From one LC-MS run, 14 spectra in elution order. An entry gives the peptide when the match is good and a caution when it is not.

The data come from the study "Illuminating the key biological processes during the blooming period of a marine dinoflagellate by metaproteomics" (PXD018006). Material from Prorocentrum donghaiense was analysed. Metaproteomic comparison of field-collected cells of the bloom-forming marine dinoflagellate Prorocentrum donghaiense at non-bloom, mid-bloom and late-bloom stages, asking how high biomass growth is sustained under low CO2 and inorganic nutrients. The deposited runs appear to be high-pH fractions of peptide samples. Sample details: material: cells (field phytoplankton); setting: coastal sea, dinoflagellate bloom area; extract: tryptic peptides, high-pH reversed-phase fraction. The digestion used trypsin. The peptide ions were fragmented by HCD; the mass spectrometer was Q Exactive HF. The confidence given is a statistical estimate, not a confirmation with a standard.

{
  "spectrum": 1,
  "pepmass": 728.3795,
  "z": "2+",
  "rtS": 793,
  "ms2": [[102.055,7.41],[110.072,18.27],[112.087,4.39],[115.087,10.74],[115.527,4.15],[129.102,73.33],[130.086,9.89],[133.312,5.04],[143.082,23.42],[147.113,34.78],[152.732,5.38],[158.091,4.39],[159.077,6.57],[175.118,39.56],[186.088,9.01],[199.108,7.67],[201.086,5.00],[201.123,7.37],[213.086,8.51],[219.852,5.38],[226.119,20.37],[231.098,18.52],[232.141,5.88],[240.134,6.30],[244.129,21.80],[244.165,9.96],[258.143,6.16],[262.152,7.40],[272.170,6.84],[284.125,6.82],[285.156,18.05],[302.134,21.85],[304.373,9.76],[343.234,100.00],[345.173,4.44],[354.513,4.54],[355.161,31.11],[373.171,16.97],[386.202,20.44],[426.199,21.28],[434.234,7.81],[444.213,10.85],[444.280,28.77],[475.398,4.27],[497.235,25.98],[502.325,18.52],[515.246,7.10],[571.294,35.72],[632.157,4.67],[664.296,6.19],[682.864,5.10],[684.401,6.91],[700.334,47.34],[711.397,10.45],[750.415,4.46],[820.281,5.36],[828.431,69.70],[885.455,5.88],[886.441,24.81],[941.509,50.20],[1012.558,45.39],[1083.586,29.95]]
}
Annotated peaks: none made
Best hit: not identified
Neutral mass: 1454.744 Da

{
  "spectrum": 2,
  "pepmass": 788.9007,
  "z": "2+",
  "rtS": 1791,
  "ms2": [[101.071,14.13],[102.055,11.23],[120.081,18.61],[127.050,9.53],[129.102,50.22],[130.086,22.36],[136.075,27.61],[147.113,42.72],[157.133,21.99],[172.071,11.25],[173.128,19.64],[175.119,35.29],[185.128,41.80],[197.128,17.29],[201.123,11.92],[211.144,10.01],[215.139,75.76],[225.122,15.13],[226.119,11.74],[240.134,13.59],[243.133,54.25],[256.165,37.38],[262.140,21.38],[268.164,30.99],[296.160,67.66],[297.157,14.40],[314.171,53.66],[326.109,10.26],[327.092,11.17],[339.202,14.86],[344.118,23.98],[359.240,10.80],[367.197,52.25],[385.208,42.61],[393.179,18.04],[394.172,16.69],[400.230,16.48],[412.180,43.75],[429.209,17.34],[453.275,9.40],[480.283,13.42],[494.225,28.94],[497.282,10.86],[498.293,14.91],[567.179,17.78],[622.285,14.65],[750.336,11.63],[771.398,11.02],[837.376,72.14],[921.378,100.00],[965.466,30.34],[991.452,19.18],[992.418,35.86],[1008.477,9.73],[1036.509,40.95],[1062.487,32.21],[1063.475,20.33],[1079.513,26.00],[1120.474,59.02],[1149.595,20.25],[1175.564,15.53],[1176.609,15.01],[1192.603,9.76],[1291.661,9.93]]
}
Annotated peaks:
y1 +K: 147.113
y2 +D: 262.140
y3 +M: 393.179
y4 +T: 494.225
y5 +Q: 622.285
y7 +SQ: 837.376
y8 +K(carb): 1008.477
y9 +A: 1079.513
y10 +L: 1192.603
b2 +EL: 243.133
b3 +A: 314.171
b4 +A: 385.208
b5 +L: 498.293
y1-H2O: 129.102
y1-NH3: 130.086
y8-NH3: 991.452
y9-NH3: 1062.487
y10-NH3: 1175.564
b2-H2O: 225.122
b3-H2O: 296.160
b4-H2O: 367.197
b5-H2O: 480.283
a1: 102.055
a2: 215.139
int. LA-CO: 157.133
int. LA: 185.128
int. LAA: 256.165
immonium Q: 101.071
Best hit: ELAALAK(carb)SQQTMDK
P(correct): 0.90
Molecular formula: C65H113N19O24S | Calculated monoisotopic mass: 1575.7927 Da | Matched intensity: 53% | Bonds covered: 11 of 13 | Neutral mass: 1575.787 Da

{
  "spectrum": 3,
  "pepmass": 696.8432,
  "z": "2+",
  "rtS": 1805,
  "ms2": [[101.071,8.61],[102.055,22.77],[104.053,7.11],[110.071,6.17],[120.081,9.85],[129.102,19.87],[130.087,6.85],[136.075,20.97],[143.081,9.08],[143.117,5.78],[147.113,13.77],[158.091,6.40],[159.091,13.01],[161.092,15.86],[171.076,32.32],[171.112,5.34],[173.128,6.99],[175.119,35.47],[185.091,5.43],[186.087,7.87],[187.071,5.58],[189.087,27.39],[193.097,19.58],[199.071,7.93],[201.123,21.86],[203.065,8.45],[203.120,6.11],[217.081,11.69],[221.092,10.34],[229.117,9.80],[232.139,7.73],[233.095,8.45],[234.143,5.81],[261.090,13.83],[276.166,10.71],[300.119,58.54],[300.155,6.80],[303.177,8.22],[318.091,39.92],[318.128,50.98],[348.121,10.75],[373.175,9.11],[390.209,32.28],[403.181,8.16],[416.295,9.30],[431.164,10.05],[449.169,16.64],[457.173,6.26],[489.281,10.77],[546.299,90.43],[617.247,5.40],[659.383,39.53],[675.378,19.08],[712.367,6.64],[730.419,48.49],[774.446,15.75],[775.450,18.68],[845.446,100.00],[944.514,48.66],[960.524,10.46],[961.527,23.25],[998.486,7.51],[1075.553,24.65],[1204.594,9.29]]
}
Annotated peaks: none made
Best hit: none found
Neutral mass: 1391.672 Da

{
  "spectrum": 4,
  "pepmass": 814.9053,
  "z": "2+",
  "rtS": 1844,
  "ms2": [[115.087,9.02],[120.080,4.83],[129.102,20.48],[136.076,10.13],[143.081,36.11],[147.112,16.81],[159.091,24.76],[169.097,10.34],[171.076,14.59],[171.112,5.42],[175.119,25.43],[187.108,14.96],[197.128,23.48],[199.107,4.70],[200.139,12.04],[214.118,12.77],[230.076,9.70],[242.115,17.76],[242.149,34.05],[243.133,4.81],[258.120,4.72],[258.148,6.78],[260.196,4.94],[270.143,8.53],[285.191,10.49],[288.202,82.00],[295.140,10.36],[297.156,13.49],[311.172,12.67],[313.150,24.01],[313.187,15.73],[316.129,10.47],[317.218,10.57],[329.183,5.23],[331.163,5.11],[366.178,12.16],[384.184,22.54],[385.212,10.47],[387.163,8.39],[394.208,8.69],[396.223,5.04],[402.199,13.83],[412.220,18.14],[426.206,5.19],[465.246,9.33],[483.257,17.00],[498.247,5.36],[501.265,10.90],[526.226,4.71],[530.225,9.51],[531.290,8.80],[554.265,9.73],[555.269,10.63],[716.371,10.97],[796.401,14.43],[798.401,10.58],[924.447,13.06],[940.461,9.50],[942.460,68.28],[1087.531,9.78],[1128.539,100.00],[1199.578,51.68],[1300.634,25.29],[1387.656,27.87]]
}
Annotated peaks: none made
Best hit: none found
Neutral mass: 1627.796 Da

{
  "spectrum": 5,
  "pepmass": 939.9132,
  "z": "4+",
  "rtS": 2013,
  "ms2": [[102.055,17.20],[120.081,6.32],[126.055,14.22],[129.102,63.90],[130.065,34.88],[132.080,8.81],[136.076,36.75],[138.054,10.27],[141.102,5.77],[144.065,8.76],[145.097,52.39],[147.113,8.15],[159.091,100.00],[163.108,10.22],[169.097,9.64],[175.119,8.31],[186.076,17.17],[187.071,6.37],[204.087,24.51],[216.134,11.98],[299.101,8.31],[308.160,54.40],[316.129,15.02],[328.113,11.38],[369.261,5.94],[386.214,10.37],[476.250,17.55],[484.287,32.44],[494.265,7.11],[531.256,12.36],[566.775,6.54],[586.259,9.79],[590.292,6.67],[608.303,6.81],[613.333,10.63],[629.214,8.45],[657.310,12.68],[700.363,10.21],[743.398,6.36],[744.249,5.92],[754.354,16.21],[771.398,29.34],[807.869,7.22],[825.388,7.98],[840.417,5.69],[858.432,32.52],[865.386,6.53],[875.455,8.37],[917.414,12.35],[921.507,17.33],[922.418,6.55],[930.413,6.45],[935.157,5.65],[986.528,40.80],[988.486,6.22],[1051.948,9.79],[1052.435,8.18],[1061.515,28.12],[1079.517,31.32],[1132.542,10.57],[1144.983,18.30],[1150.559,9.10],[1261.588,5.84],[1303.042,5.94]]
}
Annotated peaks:
y1 +K: 147.113
y4 +P(ox)AY: 494.265
y5 +N: 608.303
y9: 1079.517
y10 +A: 1150.559
b3 +RIV: 369.261
b4 +D: 484.287
b5 +E: 613.333
b6 +S: 700.363
b7 +A: 771.398
b8 +S: 858.432
b9 +K: 986.528
b14(2+): 807.869
b15(2+) +D: 865.386
b18(2+) +EED: 1051.948
b20(2+) +GE: 1144.983
y1-H2O: 129.102
y4-H2O: 476.250
y9-H2O: 1061.515
y9-H2O(2+): 531.256
y10-H2O: 1132.542
y10-H2O(2+): 566.775
y11-H2O: 1261.588
b8-H2O: 840.417
int. AP-CO: 141.102
int. AP: 169.097
int. GE: 187.071
int. SK: 216.134
int. EW: 316.129
int. PDD: 328.113
int. PDDWDD: 744.249
immonium E: 102.055
immonium Y: 136.076
immonium W: 159.091
Best hit: RIVDESASKPDDWDDEEDGEWEAPMKDNP(ox)AYK selected as M+3
P(correct): 0.95
Molecular formula: C160H233N41O62S | Calculated monoisotopic mass: 3752.6060 Da | Matched intensity: 61% | Bonds covered: 16 of 31 | Neutral mass: 3755.624 Da (M+3 peak)

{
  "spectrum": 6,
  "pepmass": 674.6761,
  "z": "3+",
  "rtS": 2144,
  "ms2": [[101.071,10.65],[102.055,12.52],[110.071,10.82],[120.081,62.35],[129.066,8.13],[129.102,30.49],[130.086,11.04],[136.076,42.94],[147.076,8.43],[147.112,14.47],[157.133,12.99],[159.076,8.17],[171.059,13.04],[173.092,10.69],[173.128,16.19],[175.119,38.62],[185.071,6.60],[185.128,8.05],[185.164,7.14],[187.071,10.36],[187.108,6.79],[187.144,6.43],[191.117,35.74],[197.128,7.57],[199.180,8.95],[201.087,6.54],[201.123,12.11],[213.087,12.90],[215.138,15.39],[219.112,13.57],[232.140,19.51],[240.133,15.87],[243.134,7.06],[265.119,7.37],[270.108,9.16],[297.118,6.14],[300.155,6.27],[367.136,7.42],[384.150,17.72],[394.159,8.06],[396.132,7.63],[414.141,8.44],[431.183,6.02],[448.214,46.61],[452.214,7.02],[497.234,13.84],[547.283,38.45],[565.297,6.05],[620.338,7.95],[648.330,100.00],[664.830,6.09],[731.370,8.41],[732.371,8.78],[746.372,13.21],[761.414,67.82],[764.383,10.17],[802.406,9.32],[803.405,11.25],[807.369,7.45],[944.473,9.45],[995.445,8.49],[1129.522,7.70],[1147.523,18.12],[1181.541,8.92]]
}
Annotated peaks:
y1 +R: 175.119
y4 +GSE: 448.214
y5 +V: 547.283
y6 +T: 648.330
y7 +I: 761.414
b6: 764.383
b10: 1147.523
y4-NH3: 431.183
b2-H2O: 240.133
b6-H2O: 746.372
b10-H2O: 1129.522
a1: 102.055
int. TV-CO: 173.128
int. IT-CO: 187.144
int. IT-H2O: 197.128
int. TV: 201.123
int. PD: 213.087
int. IT: 215.138
int. EL: 243.134
int. TY: 265.119
int. PDG: 270.108
int. PDGN: 384.150
int. TYE: 394.159
int. PDGNI: 497.234
immonium Y: 136.076
Best hit: EKTYELPDGNIITVGSER selected as M+1
P(correct): 0.90
Molecular formula: C87H141N23O32 | Calculated monoisotopic mass: 2020.0113 Da | Matched intensity: 55% | Bonds covered: 7 of 17 | Neutral mass: 2021.006 Da (M+1 peak)

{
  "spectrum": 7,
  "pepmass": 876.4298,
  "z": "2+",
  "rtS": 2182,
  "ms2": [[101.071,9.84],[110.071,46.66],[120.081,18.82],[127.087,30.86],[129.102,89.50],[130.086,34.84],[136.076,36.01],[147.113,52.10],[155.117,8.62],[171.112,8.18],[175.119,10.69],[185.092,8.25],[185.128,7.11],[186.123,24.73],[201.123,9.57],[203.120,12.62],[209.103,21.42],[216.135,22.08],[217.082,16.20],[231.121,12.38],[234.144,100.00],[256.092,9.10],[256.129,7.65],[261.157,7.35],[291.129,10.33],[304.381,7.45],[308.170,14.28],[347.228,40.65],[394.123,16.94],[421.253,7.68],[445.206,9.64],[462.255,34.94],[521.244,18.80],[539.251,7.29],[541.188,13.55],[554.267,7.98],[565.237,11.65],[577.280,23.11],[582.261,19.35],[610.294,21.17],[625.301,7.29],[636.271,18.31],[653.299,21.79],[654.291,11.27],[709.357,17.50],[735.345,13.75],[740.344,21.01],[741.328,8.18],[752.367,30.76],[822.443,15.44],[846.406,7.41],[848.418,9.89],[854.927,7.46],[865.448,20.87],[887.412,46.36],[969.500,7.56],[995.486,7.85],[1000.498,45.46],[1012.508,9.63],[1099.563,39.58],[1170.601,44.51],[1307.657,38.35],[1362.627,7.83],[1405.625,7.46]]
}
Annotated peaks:
y1 +K: 147.113
y2 +S: 234.144
y3 +L: 347.228
y4 +D: 462.255
y5 +D: 577.280
y6 +Y: 740.344
y7 +F: 887.412
y8 +I: 1000.498
y9 +V: 1099.563
y10 +A: 1170.601
y11 +H: 1307.657
b2 +DT: 217.082
b4 +GK(carb): 445.206
b5 +H: 582.261
b6 +A: 653.299
b7 +V: 752.367
b8 +I: 865.448
b12: 1405.625
y1-H2O: 129.102
y1-NH3: 130.086
y2-H2O: 216.135
b3-H2O: 256.092
b5-NH3: 565.237
b6-NH3: 636.271
b7-NH3: 735.345
b8-NH3: 848.418
b9-NH3: 995.486
a5: 554.267
a6: 625.301
int. AV: 171.112
int. LS: 201.123
int. HA: 209.103
int. IF: 261.157
int. HAV: 308.170
int. YDD: 394.123
int. HAVI: 421.253
int. IFYD: 539.251
int. FYDD: 541.188
immonium H: 110.071
immonium F: 120.081
immonium Y: 136.076
Best hit: DTGK(carb)HAVIFYDDLSK
P(correct): 0.90
Molecular formula: C78H118N20O26 | Calculated monoisotopic mass: 1750.8526 Da | Matched intensity: 79% | Bonds covered: 12 of 14 | Neutral mass: 1750.845 Da

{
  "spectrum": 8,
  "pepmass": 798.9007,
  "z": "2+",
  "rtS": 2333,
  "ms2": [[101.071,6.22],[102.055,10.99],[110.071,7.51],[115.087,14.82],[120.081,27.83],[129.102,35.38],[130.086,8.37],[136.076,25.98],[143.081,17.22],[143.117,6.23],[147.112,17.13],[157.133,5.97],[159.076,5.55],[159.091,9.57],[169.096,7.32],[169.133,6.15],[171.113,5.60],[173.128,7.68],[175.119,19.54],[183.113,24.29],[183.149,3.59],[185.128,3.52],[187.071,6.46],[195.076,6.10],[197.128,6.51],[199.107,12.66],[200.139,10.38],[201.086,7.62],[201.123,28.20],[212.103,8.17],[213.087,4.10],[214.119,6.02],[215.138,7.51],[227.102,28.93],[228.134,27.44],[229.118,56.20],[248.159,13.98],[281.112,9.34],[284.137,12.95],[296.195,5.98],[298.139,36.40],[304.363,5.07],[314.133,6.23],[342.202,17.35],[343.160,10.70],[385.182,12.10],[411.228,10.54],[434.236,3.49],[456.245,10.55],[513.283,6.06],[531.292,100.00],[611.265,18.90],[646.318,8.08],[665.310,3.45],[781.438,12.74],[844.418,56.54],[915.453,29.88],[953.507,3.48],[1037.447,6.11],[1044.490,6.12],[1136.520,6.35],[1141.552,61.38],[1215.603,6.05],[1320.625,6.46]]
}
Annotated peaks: none made
Best hit: not identified
Neutral mass: 1595.787 Da

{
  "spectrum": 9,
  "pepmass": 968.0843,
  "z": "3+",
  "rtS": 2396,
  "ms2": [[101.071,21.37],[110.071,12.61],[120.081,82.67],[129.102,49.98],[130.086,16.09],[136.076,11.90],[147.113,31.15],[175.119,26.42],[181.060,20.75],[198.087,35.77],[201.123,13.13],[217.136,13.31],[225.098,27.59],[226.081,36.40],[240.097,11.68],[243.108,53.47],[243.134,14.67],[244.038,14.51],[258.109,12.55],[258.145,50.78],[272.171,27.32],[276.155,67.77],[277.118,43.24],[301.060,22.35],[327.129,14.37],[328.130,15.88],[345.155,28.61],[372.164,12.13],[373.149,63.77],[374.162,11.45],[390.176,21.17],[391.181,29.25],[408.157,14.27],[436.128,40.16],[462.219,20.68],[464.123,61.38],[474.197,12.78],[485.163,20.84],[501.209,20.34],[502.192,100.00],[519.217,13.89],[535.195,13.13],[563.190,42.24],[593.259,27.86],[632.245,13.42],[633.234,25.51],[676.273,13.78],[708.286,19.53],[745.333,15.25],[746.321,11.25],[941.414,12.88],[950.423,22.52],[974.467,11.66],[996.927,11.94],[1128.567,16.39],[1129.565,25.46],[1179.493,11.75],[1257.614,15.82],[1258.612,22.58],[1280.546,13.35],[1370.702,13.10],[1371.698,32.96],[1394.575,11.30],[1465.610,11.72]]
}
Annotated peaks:
y1 +K: 147.113
y2 +E: 276.155
y3 +D: 391.181
y4 +A: 462.219
y5 +M: 593.259
y6 +D: 708.286
y8 +NK: 950.423
y10 +ND: 1179.493
y11 +T: 1280.546
y12 +N: 1394.575
y13 +A: 1465.610
y17(2+): 941.414
b2 +QN: 243.108
b3 +F: 390.176
b4 +E: 519.217
y1-H2O: 129.102
y1-NH3: 130.086
y2-H2O: 258.145
y18-NH3(2+): 996.927
b2-H2O: 225.098
b2-NH3: 226.081
b3-H2O: 372.164
b3-NH3: 373.149
b4-H2O: 501.209
b4-NH3: 502.192
b5-H2O: 632.245
b5-NH3: 633.234
b6-H2O: 745.333
b6-NH3: 746.321
a1: 101.071
int. SL: 201.123
int. EQ-H2O: 240.097
int. LE: 243.134
int. EQ: 258.109
int. FE: 277.118
int. FEM: 408.157
immonium F: 120.081
Best hit: QNFEMLEQSLTDANTNDNKDMADEK selected as M+1
P(correct): 0.50
Other contenders: QNFEMLEQ(deam)SLTDANTNDNKDMADEK 0.45
A deamidated peptide is hard to tell from a heavier isotope of the unmodified one.
Neutral mass: 2901.231 Da (M+1 peak)

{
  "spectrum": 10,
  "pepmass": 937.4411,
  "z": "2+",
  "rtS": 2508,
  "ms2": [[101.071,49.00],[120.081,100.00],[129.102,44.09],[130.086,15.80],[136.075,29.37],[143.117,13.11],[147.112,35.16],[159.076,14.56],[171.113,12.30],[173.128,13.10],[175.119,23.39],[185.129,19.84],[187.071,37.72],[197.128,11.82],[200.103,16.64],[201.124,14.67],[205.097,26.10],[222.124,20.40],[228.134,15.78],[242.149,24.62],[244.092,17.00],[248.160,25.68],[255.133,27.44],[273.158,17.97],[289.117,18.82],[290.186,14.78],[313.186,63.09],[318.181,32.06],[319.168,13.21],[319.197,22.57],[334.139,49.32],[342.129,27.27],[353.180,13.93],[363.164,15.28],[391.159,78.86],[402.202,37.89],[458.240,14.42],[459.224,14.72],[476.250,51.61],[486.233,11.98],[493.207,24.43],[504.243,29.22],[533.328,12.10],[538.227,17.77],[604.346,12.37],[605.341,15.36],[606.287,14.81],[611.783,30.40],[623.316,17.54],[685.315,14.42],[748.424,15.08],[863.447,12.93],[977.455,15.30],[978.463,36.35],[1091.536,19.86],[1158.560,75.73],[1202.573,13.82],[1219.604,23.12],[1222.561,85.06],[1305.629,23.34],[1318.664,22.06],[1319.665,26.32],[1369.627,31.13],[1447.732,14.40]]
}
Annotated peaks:
y1 +K: 147.112
y2 +T: 248.160
y3 +A: 319.197
y5 +TL: 533.328
y7 +NT: 748.424
y8 +D: 863.447
y9 +D: 978.463
y11 +PM(ox): 1222.561
y11(2+): 611.783
y12 +F: 1369.627
y12(2+): 685.315
b2 +GE: 187.071
b3 +F: 334.139
b4 +G: 391.159
b5 +I: 504.243
y1-H2O: 129.102
y1-NH3: 130.086
y11-CH4SO: 1158.560
y12-CH4SO: 1305.629
b5-H2O: 486.233
a2: 159.076
a4: 363.164
a5: 476.250
int. FGI: 318.181
immonium F: 120.081
Best hit: GEFGIFPM(ox)DDNTTLATK selected as M+1
P(correct): 0.85
Other contenders: GEFGIFP(ox)MDDNTTLATK selected as M+1 0.10
The doubt is over which residue is modified.
Molecular formula: C82H125N19O29S | Calculated monoisotopic mass: 1871.8611 Da | Matched intensity: 53% | Bonds covered: 12 of 16 | Source protein: Triosephosphate isomerase (PCOR1329_LOCUS8507, A0ABN9Q7H6) | Neutral mass: 1872.868 Da (M+1 peak)

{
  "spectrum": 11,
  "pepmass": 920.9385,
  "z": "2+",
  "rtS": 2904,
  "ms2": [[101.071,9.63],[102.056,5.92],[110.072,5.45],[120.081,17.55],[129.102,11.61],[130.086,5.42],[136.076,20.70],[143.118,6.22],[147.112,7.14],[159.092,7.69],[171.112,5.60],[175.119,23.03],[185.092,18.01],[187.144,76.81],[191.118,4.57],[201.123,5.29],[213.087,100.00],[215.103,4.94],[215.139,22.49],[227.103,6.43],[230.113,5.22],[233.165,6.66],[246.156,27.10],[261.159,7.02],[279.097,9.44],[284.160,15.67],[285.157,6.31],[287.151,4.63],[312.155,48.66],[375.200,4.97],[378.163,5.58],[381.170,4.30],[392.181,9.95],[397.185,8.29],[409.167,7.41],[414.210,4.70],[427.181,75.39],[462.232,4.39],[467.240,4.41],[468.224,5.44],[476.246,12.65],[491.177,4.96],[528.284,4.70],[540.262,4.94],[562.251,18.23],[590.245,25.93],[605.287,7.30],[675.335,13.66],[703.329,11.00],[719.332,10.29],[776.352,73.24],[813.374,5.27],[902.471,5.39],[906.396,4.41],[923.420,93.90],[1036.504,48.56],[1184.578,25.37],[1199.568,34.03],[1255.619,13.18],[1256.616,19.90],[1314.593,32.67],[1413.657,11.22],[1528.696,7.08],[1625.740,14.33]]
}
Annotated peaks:
y1 +R: 175.119
y2 +A: 246.156
y3 +E: 375.200
y4 +T: 476.246
y5 +E: 605.287
y6 +N: 719.332
y7 +G: 776.352
y8 +F: 923.420
y9 +L: 1036.504
y10 +Y: 1199.568
y11 +D: 1314.593
y12 +V: 1413.657
y13 +D: 1528.696
y14 +P: 1625.740
y14(2+): 813.374
b2 +TL: 215.139
y8-NH3: 906.396
a2: 187.144
int. PD-CO: 185.092
int. PD: 213.087
int. DV: 215.103
int. LF-CO: 233.165
int. LF: 261.159
int. DY: 279.097
int. PDV: 312.155
int. VDY: 378.163
int. DYL: 392.181
int. PDVD: 427.181
int. PDVDY: 590.245
int. PDVDYL: 703.329
immonium E: 102.056
immonium F: 120.081
immonium Y: 136.076
Best hit: TLPDVDYLFGNETEAR selected as M+1
P(correct): 0.99
Molecular formula: C81H122N20O29 | Calculated monoisotopic mass: 1838.8687 Da | Matched intensity: 77% | Bonds covered: 14 of 15 | Neutral mass: 1839.862 Da (M+1 peak)

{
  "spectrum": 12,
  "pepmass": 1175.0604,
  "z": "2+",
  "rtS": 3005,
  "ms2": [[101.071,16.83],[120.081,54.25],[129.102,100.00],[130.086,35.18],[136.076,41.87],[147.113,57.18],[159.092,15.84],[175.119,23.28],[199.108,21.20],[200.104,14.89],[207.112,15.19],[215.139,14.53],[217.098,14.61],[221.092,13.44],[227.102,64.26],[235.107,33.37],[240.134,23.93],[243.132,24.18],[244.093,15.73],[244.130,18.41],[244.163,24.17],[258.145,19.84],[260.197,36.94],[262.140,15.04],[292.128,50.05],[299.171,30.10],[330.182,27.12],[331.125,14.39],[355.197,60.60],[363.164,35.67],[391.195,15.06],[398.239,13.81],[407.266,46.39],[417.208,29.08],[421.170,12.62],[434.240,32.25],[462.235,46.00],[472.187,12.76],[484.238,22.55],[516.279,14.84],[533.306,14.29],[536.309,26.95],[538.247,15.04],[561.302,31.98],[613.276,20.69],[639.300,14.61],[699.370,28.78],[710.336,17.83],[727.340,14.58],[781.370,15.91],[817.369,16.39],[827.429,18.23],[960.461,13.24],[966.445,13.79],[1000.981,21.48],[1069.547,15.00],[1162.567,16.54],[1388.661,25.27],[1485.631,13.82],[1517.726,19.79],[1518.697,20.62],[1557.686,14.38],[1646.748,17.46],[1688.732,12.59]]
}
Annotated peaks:
y1 +K: 147.113
y2 +D: 262.140
y4 +FE: 538.247
y5 +T: 639.300
y6 +A: 710.336
y7 +A: 781.370
y9 +GQ: 966.445
y13: 1485.631
b2 +YG: 221.092
b3 +A: 292.128
b4 +A: 363.164
b5 +V: 462.235
b6 +V: 561.302
y1-H2O: 129.102
y1-NH3: 130.086
y2-H2O: 244.130
a5: 434.240
a6: 533.306
int. GAA: 200.104
int. GAAV: 299.171
int. VVM: 330.182
int. AATF: 391.195
immonium Q: 101.071
immonium F: 120.081
immonium Y: 136.076
Best hit: YGAAVVVMAFDEQGQAATFEDK selected as M+2
P(correct): 0.85
Molecular formula: C104H155N25O35S | Calculated monoisotopic mass: 2346.0838 Da | Matched intensity: 46% | Bonds covered: 13 of 21 | Neutral mass: 2348.106 Da (M+2 peak)

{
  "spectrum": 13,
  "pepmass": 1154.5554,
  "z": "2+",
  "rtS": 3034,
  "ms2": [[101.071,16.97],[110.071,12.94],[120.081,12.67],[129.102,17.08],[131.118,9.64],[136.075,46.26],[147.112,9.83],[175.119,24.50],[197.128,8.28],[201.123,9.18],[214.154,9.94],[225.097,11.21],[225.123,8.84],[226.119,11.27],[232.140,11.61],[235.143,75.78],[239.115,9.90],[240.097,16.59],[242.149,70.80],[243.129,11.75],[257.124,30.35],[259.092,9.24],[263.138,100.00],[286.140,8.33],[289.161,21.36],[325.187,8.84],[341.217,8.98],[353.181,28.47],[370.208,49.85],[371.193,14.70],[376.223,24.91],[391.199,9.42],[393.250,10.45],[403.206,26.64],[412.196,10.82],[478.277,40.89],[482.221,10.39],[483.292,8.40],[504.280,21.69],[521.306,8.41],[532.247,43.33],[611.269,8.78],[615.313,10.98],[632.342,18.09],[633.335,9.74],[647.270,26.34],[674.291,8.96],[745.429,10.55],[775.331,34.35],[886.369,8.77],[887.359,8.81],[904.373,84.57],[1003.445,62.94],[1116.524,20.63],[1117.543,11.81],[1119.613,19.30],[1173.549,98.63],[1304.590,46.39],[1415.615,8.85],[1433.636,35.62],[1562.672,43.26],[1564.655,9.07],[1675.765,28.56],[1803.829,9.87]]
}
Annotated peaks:
y1 +R: 175.119
y2 +G: 232.140
y3 +G: 289.161
y4 +N: 403.206
y5 +E: 532.247
y6 +D: 647.270
y7 +Q: 775.331
y8 +E: 904.373
y9 +V: 1003.445
y10 +L: 1116.524
y11 +G: 1173.549
y12 +M: 1304.590
y13 +E: 1433.636
y14 +E: 1562.672
y15 +L: 1675.765
y16 +Q: 1803.829
b2 +YV: 263.138
b3 +L: 376.223
b4 +Q: 504.280
b5 +Q: 632.342
b6 +L: 745.429
y8-H2O: 886.369
y8-NH3: 887.359
y13-H2O: 1415.615
b5-NH3: 615.313
a2: 235.143
int. LQ-CO: 214.154
int. LQ: 242.149
int. QQ: 257.124
int. EE: 259.092
int. VLQ: 341.217
int. QLE-H2O: 353.181
int. LQQ: 370.208
int. QLE: 371.193
int. LQQL: 483.292
immonium Q: 101.071
immonium Y: 136.075
Best hit: YVLQQLEEMGLVEQDENGGR selected as M+1
P(correct): 0.99
Molecular formula: C97H155N27O36S | Calculated monoisotopic mass: 2306.0849 Da | Matched intensity: 79% | Bonds covered: 18 of 19 | Neutral mass: 2307.096 Da (M+1 peak)

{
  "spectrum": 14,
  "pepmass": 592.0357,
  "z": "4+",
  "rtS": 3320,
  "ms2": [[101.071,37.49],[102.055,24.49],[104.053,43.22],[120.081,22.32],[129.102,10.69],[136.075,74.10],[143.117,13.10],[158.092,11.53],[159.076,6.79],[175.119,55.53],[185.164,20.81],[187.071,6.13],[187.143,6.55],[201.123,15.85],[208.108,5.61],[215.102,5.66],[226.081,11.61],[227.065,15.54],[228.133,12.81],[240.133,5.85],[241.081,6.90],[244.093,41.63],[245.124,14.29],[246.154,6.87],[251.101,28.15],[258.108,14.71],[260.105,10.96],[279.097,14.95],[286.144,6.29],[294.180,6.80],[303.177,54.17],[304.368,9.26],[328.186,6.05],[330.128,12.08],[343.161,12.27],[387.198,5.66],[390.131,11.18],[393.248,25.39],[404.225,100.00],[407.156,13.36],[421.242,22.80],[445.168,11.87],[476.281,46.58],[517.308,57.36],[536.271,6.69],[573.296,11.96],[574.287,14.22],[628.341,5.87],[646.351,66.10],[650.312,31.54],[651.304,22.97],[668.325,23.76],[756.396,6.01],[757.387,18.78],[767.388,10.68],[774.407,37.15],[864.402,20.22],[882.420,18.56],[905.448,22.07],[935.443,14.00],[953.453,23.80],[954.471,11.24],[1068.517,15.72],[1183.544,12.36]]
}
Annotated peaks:
y1 +R: 175.119
y2 +A: 246.154
y3 +G: 303.177
y4 +T: 404.225
y5 +L: 517.308
y6 +E: 646.351
y7 +Q: 774.407
b6: 668.325
b7 +V: 767.388
b8 +D: 882.420
y1-NH3: 158.092
y4-NH3: 387.198
y6-H2O: 628.341
y7-H2O: 756.396
y7-NH3: 757.387
b2-H2O: 208.108
b4-NH3: 421.242
b5-NH3: 536.271
b6-H2O: 650.312
b6-NH3: 651.304
b8-H2O: 864.402
a1: 101.071
int. TG: 159.076
int. VD: 215.102
int. VQ: 228.133
int. QD: 244.093
int. DY-CO: 251.101
int. QE: 258.108
int. DY: 279.097
int. LVD: 328.186
int. VDD: 330.128
int. VQD: 343.161
int. QDY: 407.156
immonium E: 102.055
immonium M: 104.053
immonium Y: 136.075
Best hit: QPLVDDVDGVQDYM(ox)QELTGAR
P(correct): 0.90
Molecular formula: C99H157N27O38S | Calculated monoisotopic mass: 2364.0904 Da | Matched intensity: 70% | Bonds covered: 10 of 20 | Source protein: Glutaredoxin domain-containing protein (PCOR1329_LOCUS28774, A0ABN9SDS7) | Neutral mass: 2364.114 Da